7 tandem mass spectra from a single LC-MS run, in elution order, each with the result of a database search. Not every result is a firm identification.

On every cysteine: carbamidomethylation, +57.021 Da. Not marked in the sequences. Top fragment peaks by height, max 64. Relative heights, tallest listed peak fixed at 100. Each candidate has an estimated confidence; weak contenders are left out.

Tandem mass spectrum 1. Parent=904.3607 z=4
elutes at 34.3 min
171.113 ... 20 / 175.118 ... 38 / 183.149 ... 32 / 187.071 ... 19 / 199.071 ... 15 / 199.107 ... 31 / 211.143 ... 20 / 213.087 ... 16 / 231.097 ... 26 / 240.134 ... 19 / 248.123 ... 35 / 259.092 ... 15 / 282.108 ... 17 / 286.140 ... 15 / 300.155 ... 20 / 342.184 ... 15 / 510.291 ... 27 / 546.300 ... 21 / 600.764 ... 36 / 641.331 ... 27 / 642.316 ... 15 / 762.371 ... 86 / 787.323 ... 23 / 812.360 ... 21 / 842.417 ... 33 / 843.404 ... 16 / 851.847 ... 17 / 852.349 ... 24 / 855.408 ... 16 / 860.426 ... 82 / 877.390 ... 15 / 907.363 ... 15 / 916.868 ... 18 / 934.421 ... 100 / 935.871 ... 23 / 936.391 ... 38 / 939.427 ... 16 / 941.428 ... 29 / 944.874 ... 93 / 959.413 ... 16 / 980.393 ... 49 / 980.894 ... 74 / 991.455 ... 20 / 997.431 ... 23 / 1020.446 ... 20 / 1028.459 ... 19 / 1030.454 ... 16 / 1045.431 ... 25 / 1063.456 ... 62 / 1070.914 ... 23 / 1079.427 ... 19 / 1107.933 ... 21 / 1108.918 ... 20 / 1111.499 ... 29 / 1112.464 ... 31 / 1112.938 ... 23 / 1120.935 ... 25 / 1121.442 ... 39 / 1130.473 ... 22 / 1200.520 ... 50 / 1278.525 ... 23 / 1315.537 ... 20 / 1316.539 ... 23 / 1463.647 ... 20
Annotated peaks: 175.118 (y1 +R); 546.300 (y4 +NKE); 762.371 (y6 +SE); 877.390 (y7 +D); 934.421 (y8 +G); 1063.456 (y9 +E); 1200.520 (y10 +H); 600.764 (y10^2+); 1315.537 (y11 +D); 787.323 (y13^2+ +EE); 851.847 (y14^2+ +E); 944.874 (y16^2+ +GE); 980.393 (y17^2+ +A); 199.107 (b2 +TP); 300.155 (b3 +T); 510.291 (b5 +PL); 641.331 (b6 +M); 941.428 (b9 +AND); 1028.459 (b10 +S); 907.363 (y15-H2O^2+); 935.871 (y16-H2O^2+); 1079.427 (y19-H3PO4^2+); 1111.499 (b11-H2O); 171.113 (a2); 183.149 (internal PL-CO); 187.071 (internal GE); 211.143 (internal PL); 213.087 (internal TE-H2O); 231.097 (internal TE); 259.092 (internal EE); 342.184 (internal PLM); 852.349 (y14^2+ isotope); 980.894 (y17^2+ isotope); 1316.539 (y11 isotope)
Candidates, best first: {"TPTPLMANDSTETS(ph)EAGEEEEDHEGDSENKER": "65%", "TPTPLMANDS(ph)TETSEAGEEEEDHEGDSENKER": "15%", "TPTPLMANDSTET(ph)SEAGEEEEDHEGDSENKER": "10%", "TPTPLMANDST(ph)ETSEAGEEEEDHEGDSENKER": "5%"}
Too few site-determining ions to place the modification firmly.

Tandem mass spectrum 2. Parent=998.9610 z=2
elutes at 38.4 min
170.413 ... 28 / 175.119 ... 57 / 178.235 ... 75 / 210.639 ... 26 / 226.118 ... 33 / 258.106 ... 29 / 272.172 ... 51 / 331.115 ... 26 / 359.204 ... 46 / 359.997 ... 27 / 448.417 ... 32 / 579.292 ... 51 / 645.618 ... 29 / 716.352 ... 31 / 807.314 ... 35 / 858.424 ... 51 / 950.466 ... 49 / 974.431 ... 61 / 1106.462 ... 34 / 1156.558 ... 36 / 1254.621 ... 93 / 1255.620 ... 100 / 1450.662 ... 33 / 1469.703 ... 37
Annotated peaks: 175.119 (y1 +R); 272.172 (y2 +P); 359.204 (y3 +S); 579.292 (y5 +GY); 716.352 (y6 +H); 858.424 (y8 +AA); 1254.621 (y12-H3PO4); 1469.703 (y14-H3PO4); 1255.620 (y12-H3PO4 isotope)
Candidates, best first: {"ISQTSQVS(ph)IDAAHGYSPR": "90%"}

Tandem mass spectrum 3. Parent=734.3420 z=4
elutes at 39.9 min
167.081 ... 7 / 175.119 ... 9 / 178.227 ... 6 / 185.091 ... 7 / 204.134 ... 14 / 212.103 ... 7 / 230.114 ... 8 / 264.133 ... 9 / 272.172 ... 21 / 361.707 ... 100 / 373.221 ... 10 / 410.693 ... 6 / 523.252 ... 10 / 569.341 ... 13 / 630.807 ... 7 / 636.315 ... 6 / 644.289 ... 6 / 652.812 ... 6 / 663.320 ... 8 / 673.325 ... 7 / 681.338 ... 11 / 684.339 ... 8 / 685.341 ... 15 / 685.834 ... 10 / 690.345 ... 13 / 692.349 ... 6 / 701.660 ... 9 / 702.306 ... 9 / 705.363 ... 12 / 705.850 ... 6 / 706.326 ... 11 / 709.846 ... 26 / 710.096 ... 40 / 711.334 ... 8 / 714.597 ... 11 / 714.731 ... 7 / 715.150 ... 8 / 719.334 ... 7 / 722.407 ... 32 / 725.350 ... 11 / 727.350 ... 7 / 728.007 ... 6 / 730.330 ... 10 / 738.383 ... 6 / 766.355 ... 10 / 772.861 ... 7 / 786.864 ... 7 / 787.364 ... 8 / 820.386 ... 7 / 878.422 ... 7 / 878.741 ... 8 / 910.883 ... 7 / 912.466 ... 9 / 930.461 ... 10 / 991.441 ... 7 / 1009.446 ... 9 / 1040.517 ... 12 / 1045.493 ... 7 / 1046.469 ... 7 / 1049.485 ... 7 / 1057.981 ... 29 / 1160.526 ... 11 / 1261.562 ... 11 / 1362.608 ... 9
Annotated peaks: 204.134 (y2 +GK); 930.461 (y8); 1045.493 (y9 +D); 523.252 (y9^2+); 1160.526 (y10 +D); 1261.562 (y11 +T); 1362.608 (y12 +T); 1009.446 (y18^2+); 1057.981 (y19^2+ +P); 719.334 (b6); 820.386 (b7 +T); 410.693 (b7^2+); 730.330 (b13^2+); 786.864 (b14^2+ +L); 1046.469 (b19^2+); 912.466 (y8-H2O); 1049.485 (y19-NH3^2+); 702.306 (b6-NH3); 722.407 (b7-H3PO4); 361.707 (b7-H3PO4^2+); 681.338 (b13-H3PO4^2+); 709.846 (precursor-H3PO4^4+); 710.096 (precursor-H3PO4^4+ isotope); 787.364 (b14^2+ isotope)
Candidates, best first: {"RAPT(ph)RGTPPWSDGLTTDDSERPQEGK": "65%", "RAPTRGT(ph)PPWSDGLTTDDSERPQEGK": "25%"}
Too few site-determining ions to place the modification firmly.

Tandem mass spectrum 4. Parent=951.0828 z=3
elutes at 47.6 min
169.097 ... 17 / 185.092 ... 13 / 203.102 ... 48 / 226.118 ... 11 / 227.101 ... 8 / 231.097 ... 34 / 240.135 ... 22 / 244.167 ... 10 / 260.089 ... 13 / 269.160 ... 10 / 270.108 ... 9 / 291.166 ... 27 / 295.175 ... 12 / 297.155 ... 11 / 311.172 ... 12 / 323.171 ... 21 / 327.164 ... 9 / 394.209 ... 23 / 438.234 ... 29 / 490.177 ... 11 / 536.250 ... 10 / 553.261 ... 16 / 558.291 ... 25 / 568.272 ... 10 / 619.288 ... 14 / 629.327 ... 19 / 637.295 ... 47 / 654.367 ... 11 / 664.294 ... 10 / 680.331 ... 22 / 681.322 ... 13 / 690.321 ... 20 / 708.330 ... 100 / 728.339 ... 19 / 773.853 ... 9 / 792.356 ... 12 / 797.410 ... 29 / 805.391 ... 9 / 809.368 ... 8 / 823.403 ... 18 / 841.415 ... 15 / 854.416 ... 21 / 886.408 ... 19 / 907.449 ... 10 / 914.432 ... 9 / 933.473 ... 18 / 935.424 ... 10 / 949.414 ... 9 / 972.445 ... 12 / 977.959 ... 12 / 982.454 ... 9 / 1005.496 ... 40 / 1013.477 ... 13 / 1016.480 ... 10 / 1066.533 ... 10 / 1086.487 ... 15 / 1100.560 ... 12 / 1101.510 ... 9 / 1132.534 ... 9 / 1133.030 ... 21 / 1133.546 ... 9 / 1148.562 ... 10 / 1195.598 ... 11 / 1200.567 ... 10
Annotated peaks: 291.166 (y3 +SGK); 438.234 (y4 +F); 553.261 (y5 +D); 681.322 (y6 +Q); 809.368 (y7 +Q); 1005.496 (y9 +PV); 773.853 (y13^2+); 886.408 (y15^2+ +PQ); 231.097 (b2 +TE); 490.177 (b5 +GDS); 664.294 (y6-NH3); 792.356 (y7-NH3); 1132.534 (y21-H3PO4^2+); 270.108 (b3-H2O); 982.454 (b11-H3PO4); 203.102 (a2); 240.135 (internal PAA); 260.089 (internal GDS); 311.172 (internal PAAA); 327.164 (internal SPAA); 568.272 (internal PVQQD); 1133.030 (y21-H3PO4^2+ isotope)
Candidates, best first: {"TEGDSPAAALS(ph)PQM(ox)HQEPVQQDFSGK": "85%"}

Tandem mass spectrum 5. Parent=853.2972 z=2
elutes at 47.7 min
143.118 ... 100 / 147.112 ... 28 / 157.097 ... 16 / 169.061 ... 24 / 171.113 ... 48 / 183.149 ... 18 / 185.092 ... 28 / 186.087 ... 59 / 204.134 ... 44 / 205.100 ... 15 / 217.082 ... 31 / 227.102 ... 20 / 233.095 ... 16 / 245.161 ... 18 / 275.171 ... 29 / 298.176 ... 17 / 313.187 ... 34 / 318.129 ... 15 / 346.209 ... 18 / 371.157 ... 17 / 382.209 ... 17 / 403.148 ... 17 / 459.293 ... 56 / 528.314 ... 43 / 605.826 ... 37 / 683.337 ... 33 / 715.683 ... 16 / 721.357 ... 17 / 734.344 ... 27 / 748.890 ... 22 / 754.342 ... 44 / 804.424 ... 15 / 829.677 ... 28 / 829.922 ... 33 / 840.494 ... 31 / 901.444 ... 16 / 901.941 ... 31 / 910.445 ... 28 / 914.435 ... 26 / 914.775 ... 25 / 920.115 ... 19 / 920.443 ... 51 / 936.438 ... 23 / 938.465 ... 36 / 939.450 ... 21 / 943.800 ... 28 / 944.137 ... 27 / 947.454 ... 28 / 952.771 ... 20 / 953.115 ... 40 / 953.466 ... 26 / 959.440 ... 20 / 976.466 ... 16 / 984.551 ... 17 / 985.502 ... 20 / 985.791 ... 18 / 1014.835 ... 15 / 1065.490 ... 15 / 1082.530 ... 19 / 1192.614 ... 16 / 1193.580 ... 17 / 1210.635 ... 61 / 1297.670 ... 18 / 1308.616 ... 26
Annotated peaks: 754.342 (y6); 936.438 (y8-H3PO4); 1065.490 (y9-H3PO4)
Candidates, best first: {"QS(ph)SCES(ph)ITDEFSR": "55%", "QSS(ph)CES(ph)ITDEFSR": "35%"}
Too few site-determining ions to place the modification firmly.

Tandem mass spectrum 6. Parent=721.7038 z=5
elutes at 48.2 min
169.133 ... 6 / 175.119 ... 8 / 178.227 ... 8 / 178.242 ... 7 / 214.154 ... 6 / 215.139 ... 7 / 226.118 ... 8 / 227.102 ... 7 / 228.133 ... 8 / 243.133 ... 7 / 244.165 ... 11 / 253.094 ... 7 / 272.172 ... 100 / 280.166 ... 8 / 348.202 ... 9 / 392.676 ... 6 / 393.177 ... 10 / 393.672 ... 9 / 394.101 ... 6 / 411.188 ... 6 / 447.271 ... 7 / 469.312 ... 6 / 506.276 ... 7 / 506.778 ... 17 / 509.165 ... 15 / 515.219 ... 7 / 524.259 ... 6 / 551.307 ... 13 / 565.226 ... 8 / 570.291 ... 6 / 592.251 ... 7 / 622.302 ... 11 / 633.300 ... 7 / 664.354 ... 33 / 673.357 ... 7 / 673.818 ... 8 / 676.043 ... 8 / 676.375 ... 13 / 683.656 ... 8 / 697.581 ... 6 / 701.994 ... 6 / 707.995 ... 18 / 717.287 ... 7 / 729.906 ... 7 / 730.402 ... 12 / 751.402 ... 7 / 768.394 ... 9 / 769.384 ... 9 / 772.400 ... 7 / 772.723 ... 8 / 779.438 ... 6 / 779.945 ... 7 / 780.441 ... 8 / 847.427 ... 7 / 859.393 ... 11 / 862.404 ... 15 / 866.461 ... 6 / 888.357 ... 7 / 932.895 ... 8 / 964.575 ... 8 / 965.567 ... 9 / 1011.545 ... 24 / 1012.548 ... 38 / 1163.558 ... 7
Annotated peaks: 175.119 (y1 +R); 272.172 (y2 +P); 524.259 (y4 +HD); 469.312 (b4); 551.307 (b10^2+); 664.354 (b12^2+ +PE); 683.656 (b18^3+); 633.300 (internal PVSHPD)
Candidates, best first: {"KVQIPVSHPDPEPVS(ph)DNEDDSY(ph)DEEVHDPR": "25%", "KVQIPVSHPDPEPVSDNEDDS(ph)Y(ph)DEEVHDPR": "20%", "KVQIPVSHPDPEPVS(ph)DNEDDS(ph)YDEEVHDPR": "15%"}
Too few site-determining ions to place the modification firmly.

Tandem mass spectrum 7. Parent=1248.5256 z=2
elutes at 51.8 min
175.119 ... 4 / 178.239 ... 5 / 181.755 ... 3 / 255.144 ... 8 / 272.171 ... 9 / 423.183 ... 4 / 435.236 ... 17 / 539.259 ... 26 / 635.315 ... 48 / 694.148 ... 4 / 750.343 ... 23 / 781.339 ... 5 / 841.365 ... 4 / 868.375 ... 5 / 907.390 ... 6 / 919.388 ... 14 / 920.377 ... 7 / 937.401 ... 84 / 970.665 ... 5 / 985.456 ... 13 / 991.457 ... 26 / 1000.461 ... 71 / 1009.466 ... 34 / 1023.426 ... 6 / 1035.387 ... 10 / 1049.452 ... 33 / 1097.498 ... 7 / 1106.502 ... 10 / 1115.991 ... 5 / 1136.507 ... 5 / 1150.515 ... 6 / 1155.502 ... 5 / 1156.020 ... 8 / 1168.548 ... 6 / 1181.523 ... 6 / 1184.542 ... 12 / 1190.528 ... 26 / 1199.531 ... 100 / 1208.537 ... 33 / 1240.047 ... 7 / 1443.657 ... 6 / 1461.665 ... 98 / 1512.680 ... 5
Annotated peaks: 175.119 (y1 +R); 272.171 (y2 +P); 435.236 (y3 +Y); 635.315 (y5 +AE); 750.343 (y6 +D); 1023.426 (y9 +SAD); 1136.507 (y10 +L); 1461.665 (y13 +PPM); 1049.452 (y18^2+); 1155.502 (y20^2+ +PD); 781.339 (b7); 868.375 (b8 +S); 1035.387 (b9 +S(ph)); 255.144 (y2-NH3); 919.388 (y8-NH3); 1443.657 (y13-H2O); 1000.461 (y18-H3PO4^2+); 1106.502 (y20-H3PO4^2+); 937.401 (b9-H3PO4); 1199.531 (precursor-H3PO4^2+)
Candidates, best first: {"GEPDPERSS(ph)PPMLSADDAEYPR": "98%"}

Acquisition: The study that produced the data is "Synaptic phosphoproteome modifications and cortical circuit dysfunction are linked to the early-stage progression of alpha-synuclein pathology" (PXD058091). Origin (species): Mus musculus. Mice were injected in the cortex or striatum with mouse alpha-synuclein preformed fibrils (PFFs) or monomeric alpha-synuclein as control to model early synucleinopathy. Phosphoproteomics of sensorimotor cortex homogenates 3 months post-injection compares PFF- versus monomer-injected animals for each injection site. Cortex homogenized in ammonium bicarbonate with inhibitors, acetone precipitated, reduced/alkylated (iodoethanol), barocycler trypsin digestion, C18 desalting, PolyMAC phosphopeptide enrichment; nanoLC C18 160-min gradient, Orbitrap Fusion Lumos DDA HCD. Experimental condition: strain: C57; material: sensorimotor cortex homogenate; treatment: alpha-synuclein preformed fibrils; time: 3 months post-injection; extract: phosphopeptide enrichment (PolyMAC). Digestion: trypsin. Spectra from Orbitrap Fusion Lumos, fragmentation method HCD.